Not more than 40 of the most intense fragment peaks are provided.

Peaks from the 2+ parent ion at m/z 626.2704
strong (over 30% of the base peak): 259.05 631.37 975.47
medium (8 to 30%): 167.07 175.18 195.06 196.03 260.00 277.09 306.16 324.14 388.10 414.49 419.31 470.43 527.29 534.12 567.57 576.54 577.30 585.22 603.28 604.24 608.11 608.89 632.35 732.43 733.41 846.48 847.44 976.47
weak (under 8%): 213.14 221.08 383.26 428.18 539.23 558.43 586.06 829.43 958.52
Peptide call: EM(ox)ENTPDLMR [firm, 99%]
Mass error: -0.7 ppm | Intensity explained: 61% | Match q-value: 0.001 | Taxon: Ruminiclostridium cellulolyticum | Observed mass: 1250.526 Da
Assignments:
175.18: y1
306.16: y2
419.31: y3
631.37: y5
732.43: y6
846.48: y7
975.47: y8
277.09: b2
829.43: y7-NH3
958.52: y8-NH3
259.05: b2-H2O
388.10: b3-H2O
603.28: b5-H2O
632.35: y5 13C
733.41: y6 13C
847.44: y7 13C
976.47: y8 13C

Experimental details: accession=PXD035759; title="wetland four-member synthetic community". The sample: organism: Ruminiclostridium cellulolyticum + Desulfovibrio vulgaris + Methanospirillum hungatei + Methanosaeta concilii; strain: H10 + Hildenborough + JF-1 + GP6; material: cells (quad-culture cell pellet); medium: modified VM medium with 10 g/L cellulose. Enzymatic digestion was performed using trypsin. Fragmentation was carried out by HCD, with LTQ Orbitrap Elite as the instrument. Fragment m/z values are accurate only to about 0.5.